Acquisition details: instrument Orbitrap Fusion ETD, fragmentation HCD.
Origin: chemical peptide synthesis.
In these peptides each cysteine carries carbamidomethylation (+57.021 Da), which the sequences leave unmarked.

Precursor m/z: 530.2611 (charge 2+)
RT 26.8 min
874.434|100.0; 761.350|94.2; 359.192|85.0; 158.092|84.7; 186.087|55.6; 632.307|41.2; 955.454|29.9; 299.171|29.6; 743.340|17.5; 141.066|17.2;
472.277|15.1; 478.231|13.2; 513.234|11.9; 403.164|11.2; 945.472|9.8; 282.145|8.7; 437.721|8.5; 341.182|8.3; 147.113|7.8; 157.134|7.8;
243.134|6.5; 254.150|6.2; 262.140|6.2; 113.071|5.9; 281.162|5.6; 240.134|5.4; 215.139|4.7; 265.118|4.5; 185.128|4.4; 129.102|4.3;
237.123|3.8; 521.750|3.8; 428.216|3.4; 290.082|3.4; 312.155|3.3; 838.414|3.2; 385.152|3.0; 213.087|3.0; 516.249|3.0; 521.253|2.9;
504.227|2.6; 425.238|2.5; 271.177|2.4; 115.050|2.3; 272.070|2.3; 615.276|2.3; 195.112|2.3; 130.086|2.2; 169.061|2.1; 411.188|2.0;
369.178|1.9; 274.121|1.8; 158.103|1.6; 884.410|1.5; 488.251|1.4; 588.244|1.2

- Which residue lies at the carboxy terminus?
  Lysine [K].

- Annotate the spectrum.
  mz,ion
147.113,y1+
262.140,y2+
359.192,y3+
472.277,y4+
632.307,y5+
761.350,y6+
874.434,y7+
437.721,y7++
945.472,y8+
186.087,b2+
299.171,b3+
428.216,b4+
588.244,b5+
129.102,y1-H2O+
130.086,y1-NH3+
341.182,y3-H2O+
615.276,y5-NH3+
743.340,y6-H2O+
169.061,b2-NH3+
281.162,b3-H2O+
282.145,b3-NH3+
411.188,b4-NH3+
158.092,a2+
271.177,a3+
521.253,precursor-H2O++
521.750,precursor-NH3++
157.134,int(AL-CO)
185.128,int(AL)
213.087,int(PD)
215.139,int(LE-CO)
243.134,int(LE)
272.070,int(EC-H2O)
274.121,int(CL)
290.082,int(EC)
385.152,int(LEC-H2O)
403.164,int(LEC)
516.249,int(LECL)

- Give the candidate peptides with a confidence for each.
  NALECLPDK 99%

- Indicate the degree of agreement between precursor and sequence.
  The m/z calculates to 530.2606, so the error is +0.9 ppm.

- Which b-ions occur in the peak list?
  b2, b3, b4 and b5.

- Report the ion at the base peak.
  Ion: y7+. m/z: 874.434. Corresponds to the last 7 residues (LECLPDK), charge 1+.